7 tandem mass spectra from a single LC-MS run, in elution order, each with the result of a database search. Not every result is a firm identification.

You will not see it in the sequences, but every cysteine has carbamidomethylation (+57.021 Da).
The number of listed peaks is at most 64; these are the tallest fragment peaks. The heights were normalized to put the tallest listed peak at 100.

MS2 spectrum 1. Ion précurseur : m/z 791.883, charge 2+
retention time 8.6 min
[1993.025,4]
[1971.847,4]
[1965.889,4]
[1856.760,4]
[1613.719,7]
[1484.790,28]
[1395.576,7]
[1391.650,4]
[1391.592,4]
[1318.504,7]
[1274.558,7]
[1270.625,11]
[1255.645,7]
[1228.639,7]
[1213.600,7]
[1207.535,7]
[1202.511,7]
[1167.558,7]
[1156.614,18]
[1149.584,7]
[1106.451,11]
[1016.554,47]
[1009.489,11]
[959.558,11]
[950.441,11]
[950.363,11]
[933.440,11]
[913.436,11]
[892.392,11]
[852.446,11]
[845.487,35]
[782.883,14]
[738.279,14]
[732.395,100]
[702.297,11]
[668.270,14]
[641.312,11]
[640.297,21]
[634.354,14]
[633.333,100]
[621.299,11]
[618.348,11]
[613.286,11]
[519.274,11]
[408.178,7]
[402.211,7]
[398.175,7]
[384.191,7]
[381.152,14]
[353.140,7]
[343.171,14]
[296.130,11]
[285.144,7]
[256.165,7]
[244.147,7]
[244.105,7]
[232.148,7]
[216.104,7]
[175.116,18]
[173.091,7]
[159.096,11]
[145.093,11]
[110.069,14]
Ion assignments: 175.116 = y1, 633.333 = y7, 732.395 = y8, 845.487 = y9, 1016.554 = y11, 738.279 = b7, 950.441 = b9, 1156.614 = y13-H3PO4, 1270.625 = y14-H3PO4, 640.297 = b7-H3PO4, 852.446 = b9-H3PO4, 782.883 = parent-H2O²⁺
Match: ITNS(ph)AGNIVGGSSIGR, strong
Share of listed intensity explained: 47% | Bonds covered: 5 of 15 | Residues the ladder does not order: I1-A5, G6-N7, G10-G15

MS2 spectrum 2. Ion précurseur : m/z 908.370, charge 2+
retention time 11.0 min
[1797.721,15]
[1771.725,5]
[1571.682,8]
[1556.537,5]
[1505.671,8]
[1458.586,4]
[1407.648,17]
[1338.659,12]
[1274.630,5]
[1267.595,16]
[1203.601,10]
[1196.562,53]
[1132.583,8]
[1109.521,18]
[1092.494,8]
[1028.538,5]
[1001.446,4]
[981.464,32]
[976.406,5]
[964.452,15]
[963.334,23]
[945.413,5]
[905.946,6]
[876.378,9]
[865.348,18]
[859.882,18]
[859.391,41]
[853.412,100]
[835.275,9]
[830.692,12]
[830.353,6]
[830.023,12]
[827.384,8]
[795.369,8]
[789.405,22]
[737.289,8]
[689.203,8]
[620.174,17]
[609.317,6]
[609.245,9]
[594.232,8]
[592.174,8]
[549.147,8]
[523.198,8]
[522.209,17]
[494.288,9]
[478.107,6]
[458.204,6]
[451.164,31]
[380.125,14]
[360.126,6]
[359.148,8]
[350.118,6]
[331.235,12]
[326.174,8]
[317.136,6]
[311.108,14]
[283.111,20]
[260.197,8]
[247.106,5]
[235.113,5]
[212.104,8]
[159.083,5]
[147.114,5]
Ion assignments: 147.114 = y1, 260.197 = y2, 331.235 = y3, 494.288 = y4, 609.317 = y5, 853.412 = y7, 981.464 = y8, 1109.521 = y9, 1196.562 = y10, 1267.595 = y11, 1338.659 = y12, 311.108 = b2, 478.107 = b3, 549.147 = b4, 620.174 = b5, 835.275 = b7, 963.334 = b8, 1556.537 = b13, 964.452 = y8-NH3, 1092.494 = y9-NH3, 1203.601 = y11-CH4SO, 1274.630 = y12-CH4SO, 1407.648 = y13-H3PO4, 247.106 = b2-CH4SO, 380.125 = b3-H3PO4, 451.164 = b4-H3PO4, 522.209 = b5-H3PO4, 609.245 = b6-H3PO4, 689.203 = b6-H2O, 737.289 = b7-H3PO4, 865.348 = b8-H3PO4, 1458.586 = b13-H3PO4, 1571.682 = b14-H3PO4, 283.111 = a2, 859.391 = parent-H3PO4²⁺
Match: M(ox)YS(ph)AASQQPM(ox)DYALK, very strong
Share of listed intensity explained: 71% | Bonds covered: 12 of 14 | Residues the ladder does not order: M1-Y2, P9-M10

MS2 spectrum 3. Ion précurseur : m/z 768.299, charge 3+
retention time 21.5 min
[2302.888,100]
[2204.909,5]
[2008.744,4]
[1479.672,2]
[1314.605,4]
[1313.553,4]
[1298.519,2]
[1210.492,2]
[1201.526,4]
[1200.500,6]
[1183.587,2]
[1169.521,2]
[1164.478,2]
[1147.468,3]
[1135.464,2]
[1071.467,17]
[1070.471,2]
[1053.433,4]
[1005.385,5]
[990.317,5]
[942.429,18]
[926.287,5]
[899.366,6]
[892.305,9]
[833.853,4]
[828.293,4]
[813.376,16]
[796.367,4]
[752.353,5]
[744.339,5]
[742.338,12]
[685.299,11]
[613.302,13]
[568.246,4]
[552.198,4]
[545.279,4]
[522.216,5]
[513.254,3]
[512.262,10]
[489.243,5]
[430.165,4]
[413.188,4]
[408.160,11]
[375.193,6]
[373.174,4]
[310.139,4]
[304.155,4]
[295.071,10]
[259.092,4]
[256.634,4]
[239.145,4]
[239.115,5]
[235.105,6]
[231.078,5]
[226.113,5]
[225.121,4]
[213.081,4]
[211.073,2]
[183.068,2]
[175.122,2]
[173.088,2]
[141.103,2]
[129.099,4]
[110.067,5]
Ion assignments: 175.122 = y1, 304.155 = y2, 375.193 = y3, 512.262 = y4, 256.634 = y4²⁺, 613.302 = y5, 742.338 = y6, 813.376 = y7, 942.429 = y8, 1071.467 = y9, 1200.500 = y10, 295.071 = b2, 408.160 = b3, 796.367 = y7-NH3, 1053.433 = y9-H2O, 899.366 = y16-H3PO4²⁺, 231.078 = b2-CH4SO, 892.305 = b8-H3PO4, 926.287 = b8-CH4SO, 1005.385 = b9-H3PO4
Match: M(ox)M(ox)LNS(ph)DGELEEEAETHAER, very strong
Share of listed intensity explained: 38% | Bonds covered: 12 of 18 | Residues the ladder does not order: N4-L9

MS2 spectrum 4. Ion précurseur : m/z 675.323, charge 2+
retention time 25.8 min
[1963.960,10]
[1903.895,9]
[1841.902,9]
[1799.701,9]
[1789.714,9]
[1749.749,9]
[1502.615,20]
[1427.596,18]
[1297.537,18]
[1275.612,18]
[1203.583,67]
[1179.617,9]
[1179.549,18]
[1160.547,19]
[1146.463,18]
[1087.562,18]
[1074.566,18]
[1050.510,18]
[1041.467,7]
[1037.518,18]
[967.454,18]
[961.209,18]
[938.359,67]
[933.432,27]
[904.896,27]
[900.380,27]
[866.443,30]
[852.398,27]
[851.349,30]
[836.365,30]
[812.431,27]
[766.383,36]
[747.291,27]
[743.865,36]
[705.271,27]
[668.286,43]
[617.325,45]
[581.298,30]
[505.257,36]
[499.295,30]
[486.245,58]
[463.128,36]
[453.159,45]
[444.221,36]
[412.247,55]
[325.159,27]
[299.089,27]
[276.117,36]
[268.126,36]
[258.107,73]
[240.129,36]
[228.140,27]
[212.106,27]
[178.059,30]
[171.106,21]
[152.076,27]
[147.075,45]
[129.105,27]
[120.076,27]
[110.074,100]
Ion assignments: 147.075 = y1, 276.117 = y2, 486.245 = y4, 851.349 = y7, 412.247 = b4, 499.295 = b5, 1203.583 = b11, 258.107 = y2-H2O
Match: LAVQSPTS(ph)PLEQ, moderate; or LAVQSPT(ph)SPLEQ, very weak; or LAVQS(ph)PTSPLEQ, very weak

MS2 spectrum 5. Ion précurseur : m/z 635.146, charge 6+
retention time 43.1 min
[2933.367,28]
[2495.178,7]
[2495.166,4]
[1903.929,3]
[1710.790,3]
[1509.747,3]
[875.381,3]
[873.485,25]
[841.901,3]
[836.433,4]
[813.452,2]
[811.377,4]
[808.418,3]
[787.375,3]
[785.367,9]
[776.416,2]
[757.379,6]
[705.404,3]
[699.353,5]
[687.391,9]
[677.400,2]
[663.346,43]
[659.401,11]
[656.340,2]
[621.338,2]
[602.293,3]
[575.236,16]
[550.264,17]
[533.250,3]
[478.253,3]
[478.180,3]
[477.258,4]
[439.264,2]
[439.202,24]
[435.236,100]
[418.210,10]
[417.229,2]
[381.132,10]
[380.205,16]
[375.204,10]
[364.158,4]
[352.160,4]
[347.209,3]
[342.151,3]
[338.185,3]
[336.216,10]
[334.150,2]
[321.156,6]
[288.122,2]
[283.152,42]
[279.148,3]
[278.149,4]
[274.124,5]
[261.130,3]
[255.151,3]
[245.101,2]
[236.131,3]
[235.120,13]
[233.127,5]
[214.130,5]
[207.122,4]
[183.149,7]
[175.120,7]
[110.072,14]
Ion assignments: 175.120 = y1, 338.185 = y2, 435.236 = y3, 550.264 = y4, 663.346 = y5, 776.416 = y6, 873.485 = y7, 656.340 = y11²⁺, 214.130 = b2, 381.132 = b3, 478.180 = b4, 575.236 = b5, 288.122 = b5²⁺, 785.367 = b7, 2495.166 = b21, 2933.367 = b25, 321.156 = y2-NH3, 418.210 = y3-NH3, 283.152 = b3-H3PO4, 380.205 = b4-H3PO4, 477.258 = b5-H3PO4, 687.391 = b7-H3PO4, 757.379 = a7, 235.120 = internal-PH, 261.130 = internal-M(ox)L, 342.151 = internal-PPM(ox), 352.160 = internal-HVD, 439.202 = internal-PPPM(ox), 110.072 = imm. H
Match: RGS(ph)PPPIPHENHM(ox)LPHLHVDHPPPM(ox)PLLDPYR, strong
Share of listed intensity explained: 75% | Bonds covered: 13 of 31 | Residues the ladder does not order: R1-G2, P6-I7, P8-H21, P22-M25

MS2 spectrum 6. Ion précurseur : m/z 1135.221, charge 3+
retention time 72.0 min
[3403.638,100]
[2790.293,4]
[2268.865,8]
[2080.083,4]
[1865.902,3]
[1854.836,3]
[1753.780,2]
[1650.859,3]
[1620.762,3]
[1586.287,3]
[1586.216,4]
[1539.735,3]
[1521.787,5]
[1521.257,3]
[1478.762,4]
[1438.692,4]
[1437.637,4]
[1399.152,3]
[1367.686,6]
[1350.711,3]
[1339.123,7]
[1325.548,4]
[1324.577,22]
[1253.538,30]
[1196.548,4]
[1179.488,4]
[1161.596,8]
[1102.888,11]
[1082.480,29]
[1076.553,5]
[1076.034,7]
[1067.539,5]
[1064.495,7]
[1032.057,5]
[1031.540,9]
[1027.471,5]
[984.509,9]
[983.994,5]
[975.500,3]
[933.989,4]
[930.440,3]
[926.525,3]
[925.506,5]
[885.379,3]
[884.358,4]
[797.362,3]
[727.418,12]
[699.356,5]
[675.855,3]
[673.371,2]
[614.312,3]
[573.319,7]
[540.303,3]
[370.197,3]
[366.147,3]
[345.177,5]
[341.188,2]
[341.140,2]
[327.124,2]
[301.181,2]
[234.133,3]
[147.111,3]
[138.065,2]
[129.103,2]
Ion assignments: 147.111 = y1, 573.319 = y5, 1082.480 = y10, 1253.538 = y12, 1324.577 = y13, 1437.637 = y14, 1753.780 = y17, 1854.836 = y18, 1027.471 = y20²⁺, 1339.123 = y26²⁺, 2790.293 = y27, 727.418 = b6, 925.506 = b8, 1350.711 = b12, 675.855 = b12²⁺, 1478.762 = b13, 1650.859 = b15, 983.994 = b18²⁺, 2080.083 = b19, 1161.596 = b22²⁺, 1521.257 = b29²⁺, 129.103 = y1-H2O, 345.177 = y3-H2O, 699.356 = y7-H3PO4, 984.509 = y10-H3PO4, 1179.488 = y11-NH3, 975.500 = b18-NH3²⁺, 1031.540 = b19-H2O²⁺, 1067.539 = b20-NH3²⁺, 1620.762 = b31-NH3²⁺, 3403.638 = parent
Match: LHTYVLPTPNDVQATSQTIAGNPTSGS(ph)PIESK, moderate

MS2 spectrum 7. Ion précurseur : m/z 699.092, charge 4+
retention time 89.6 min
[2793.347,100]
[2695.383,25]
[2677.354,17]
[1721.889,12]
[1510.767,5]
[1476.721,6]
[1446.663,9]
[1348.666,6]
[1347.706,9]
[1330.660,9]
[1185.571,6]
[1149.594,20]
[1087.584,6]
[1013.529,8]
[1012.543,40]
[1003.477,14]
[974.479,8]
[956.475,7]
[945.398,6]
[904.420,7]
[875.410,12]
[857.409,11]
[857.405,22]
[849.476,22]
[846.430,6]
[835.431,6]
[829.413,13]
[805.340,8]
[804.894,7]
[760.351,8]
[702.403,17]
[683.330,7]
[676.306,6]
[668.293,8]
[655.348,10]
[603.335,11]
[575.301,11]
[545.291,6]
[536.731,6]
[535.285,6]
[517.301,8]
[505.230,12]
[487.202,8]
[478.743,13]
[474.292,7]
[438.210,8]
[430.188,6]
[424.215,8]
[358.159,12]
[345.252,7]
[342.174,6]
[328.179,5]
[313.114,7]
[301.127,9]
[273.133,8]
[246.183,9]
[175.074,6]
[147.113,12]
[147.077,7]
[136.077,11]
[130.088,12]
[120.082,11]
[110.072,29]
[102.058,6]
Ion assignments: 147.113 = y1, 246.183 = y2, 345.252 = y3, 474.292 = y4, 603.335 = y5, 702.403 = y6, 849.476 = y7, 1012.543 = y8, 1149.594 = y9, 575.301 = y9²⁺, 1347.706 = y11, 804.894 = y13²⁺, 1721.889 = y14, 175.074 = b2, 487.202 = b9²⁺, 536.731 = b10²⁺, 358.159 = b10³⁺, 1446.663 = b13, 130.088 = y1-NH3, 1330.660 = y11-NH3, 875.410 = b9-H3PO4, 438.210 = b9-H3PO4²⁺, 974.479 = b10-H3PO4, 1087.584 = b11-H3PO4, 1348.666 = b13-H3PO4, 147.077 = a2, 2793.347 = parent, 505.230 = internal-FVEE, 110.072 = imm. H, 120.082 = imm. F, 136.077 = imm. Y
Match: SSSS(ph)PRGPHVIFNPTHYFVEEVVK, moderate; or SSS(ph)SPRGPHVIFNPTHYFVEEVVK, very weak; or S(ph)SSSPRGPHVIFNPTHYFVEEVVK, very weak

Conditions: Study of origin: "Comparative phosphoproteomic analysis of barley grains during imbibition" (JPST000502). Sample details: organism: Hordeum vulgare; strain: Golden Promise; material: embryo; extract: phosphopeptide enrichment (HAMMOC, titania). Protein digestion was performed with trypsin. Measurements were performed with TripleTOF 5600 as the instrument.